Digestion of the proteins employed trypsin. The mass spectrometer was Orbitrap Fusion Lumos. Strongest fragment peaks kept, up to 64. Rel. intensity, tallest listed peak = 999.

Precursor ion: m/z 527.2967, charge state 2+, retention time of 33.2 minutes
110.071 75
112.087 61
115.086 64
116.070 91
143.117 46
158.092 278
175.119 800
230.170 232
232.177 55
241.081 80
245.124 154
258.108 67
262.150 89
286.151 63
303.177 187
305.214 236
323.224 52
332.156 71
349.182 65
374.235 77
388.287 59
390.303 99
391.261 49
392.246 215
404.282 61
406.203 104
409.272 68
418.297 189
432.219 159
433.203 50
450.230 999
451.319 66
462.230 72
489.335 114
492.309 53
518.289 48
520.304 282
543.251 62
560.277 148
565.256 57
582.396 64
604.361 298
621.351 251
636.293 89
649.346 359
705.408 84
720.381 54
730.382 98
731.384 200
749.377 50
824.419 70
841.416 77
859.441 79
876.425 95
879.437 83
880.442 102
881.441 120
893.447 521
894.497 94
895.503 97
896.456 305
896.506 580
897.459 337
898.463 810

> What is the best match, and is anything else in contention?
(+304.21)-IADTSSR
Confidence in the match: confident

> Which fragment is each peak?
immonium R-NH3: 112.087
y1-NH3: 158.092
y1: 175.119
y2-NH3: 245.124
y2: 262.150
whole tag: 305.214
y3-NH3: 332.156
y3: 349.182
a1: 390.303
b1: 418.297
y4-H2O: 432.219
y4-NH3: 433.203
y4: 450.230
b2: 489.335
precursor-H2O++: 518.289
y5: 565.256
b3: 604.361
y6: 636.293
b4: 705.408

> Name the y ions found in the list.
y1, y2, y3, y4, y5 and y6.

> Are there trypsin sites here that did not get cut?
No missed cleavages.

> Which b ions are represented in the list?
b1, b2, b3 and b4.

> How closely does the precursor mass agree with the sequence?
We calculate m/z 527.2966, so the error is +0.2 ppm.